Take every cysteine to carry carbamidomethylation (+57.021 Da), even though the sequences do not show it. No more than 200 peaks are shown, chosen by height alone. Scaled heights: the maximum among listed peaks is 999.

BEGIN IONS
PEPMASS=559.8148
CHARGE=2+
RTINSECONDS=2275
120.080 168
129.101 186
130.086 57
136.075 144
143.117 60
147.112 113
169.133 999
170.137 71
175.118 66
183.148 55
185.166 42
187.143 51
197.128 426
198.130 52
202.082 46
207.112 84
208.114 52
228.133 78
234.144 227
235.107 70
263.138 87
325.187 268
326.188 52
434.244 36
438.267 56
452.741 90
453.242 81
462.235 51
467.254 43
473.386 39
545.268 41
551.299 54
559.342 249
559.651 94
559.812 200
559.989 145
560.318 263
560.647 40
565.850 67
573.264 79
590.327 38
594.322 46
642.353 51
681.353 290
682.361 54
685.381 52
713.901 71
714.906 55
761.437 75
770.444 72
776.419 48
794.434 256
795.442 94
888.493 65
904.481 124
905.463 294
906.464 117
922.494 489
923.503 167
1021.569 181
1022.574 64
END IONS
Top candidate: PVQLSNFVSK
Match confidence: 99%
Mods: none
Formula: C51H83N13O15
Precursor error: +1.7 ppm
Matched intensity: 74%
Backbone bonds with an ion: 7 of 9
Protein: Hunchback-like protein (hbl-1, Q9XYD3)
Location: 24-33
Organism: Caenorhabditis elegans
Labelled peaks: immonium F 120.080, y1-H2O 129.101, y1-NH3 130.086, y1 147.112, a2 169.133, a2 isotope 170.137, b2 197.128, b2 isotope 198.130, int. SN 202.082, int. VQ 228.133, y2 234.144, b3 325.187, b3 isotope 326.188, b4 438.267, y8-H2O++ 452.741, y8-H2O++ isotope 453.242, int. LSNF 462.235, precursor-NH3++ 551.299, precursor++ 559.812, precursor++ isotope 560.318, y5 594.322, y6 681.353, y6 isotope 682.361, y7-H2O 776.419, y7 794.434, y7 isotope 795.442, y8-H2O 904.481, y8-NH3 905.463, y8-NH3 isotope 906.464, y8 922.494, y8 isotope 923.503, y9 1021.569, y9 isotope 1022.574

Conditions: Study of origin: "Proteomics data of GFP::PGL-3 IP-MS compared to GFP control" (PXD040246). Source species: Caenorhabditis elegans. Experimental condition: material: embryos; treatment: heat stress (26 °C); extract: GFP-Trap immunoprecipitation. For digestion, trypsin was used. Instrument: Orbitrap Exploris 480, HCD.